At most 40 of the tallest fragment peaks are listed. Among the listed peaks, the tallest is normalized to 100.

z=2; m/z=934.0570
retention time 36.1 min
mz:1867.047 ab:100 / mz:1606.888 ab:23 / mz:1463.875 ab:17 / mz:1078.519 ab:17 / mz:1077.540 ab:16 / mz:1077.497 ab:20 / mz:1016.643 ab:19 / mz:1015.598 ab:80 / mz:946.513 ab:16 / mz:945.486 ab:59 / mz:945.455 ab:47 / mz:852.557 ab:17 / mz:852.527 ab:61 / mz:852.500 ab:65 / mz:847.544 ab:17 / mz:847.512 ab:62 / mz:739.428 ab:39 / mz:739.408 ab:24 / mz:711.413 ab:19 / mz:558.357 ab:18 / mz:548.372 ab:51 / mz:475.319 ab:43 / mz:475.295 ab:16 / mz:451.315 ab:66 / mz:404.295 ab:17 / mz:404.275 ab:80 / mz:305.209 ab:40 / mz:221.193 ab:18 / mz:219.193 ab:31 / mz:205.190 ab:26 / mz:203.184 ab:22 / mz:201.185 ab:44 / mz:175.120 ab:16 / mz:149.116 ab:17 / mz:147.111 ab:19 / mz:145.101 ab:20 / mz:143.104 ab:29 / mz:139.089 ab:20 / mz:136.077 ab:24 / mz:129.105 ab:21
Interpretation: (itraq8)-VATYLPAPEGLK(itraq8) (confidence 99%)
Chemical formula: C73[13C]14H143N19[15N]2O23 | Calculated mass: 1866.1076 Da | Precursor mass error: -4.4 ppm | Order not fixed by the main ion series: T3-Y4, P6-A7, P8-L11
Explained peaks:
* 451.32 = y1
* 847.51 = y5
* 1015.60 = y7
* 404.28 = b1
* 475.32 = b2
* 739.43 = b4
* 852.50 = b5
* 558.36 = b3-H2O
* 548.37 = a3
* 136.08 = imm Y
* 305.21 = cleaved tag

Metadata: The sample originates from Felis catus. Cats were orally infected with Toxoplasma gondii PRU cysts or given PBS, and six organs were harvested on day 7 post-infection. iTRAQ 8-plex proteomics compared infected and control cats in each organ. Recorded for this sample: time: 7 days post-infection. The peptides come from proteins digested with trypsin. MS instrument: TripleTOF 5600.